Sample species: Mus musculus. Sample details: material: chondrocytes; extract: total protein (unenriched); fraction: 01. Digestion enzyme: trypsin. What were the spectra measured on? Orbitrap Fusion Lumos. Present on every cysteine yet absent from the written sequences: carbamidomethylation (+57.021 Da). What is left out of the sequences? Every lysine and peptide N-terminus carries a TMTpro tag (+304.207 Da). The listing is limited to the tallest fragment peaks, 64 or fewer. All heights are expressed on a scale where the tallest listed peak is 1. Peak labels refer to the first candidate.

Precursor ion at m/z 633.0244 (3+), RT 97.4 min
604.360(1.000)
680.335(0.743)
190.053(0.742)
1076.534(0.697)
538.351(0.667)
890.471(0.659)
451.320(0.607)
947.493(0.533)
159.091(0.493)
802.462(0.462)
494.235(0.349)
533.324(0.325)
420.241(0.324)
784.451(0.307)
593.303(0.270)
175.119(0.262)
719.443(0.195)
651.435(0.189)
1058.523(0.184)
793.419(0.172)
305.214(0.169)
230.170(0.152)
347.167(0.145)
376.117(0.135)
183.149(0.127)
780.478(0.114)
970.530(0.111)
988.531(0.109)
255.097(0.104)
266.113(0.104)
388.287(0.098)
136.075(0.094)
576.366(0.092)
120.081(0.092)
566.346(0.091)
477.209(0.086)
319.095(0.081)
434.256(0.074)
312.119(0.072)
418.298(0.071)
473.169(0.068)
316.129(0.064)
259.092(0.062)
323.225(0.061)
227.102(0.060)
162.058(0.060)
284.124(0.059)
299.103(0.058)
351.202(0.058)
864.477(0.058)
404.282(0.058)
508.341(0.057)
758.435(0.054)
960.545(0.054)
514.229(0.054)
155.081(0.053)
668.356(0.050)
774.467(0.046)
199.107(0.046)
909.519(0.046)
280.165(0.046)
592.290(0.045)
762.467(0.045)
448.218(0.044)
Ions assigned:
m/z 604.360: b3
m/z 538.351: y2
m/z 451.320: y1
m/z 159.091: imm W
m/z 802.462: b5
m/z 533.324: b2
m/z 420.241: b1
m/z 784.451: b5-H2O
m/z 651.435: y3
m/z 305.214: cleaved tag
m/z 780.478: y4
m/z 970.530: b6-H2O
m/z 576.366: a3
m/z 514.229: int PTWE
m/z 774.467: a5
m/z 909.519: y5
m/z 762.467: y4-H2O
Candidates, best first: {"N[Deamidated]LAPTWEELSK": "99%"}
PTMs: deamidation on N1 | Chemical formula: C74[13C]14H139N15[15N]4O26 | Theoretical neutral mass: 1896.0490 Da | Mass error: +1.3 ppm | Taxon: Mus musculus | Observed mass: 1896.051 Da | Residues the ladder does not order: P4-T5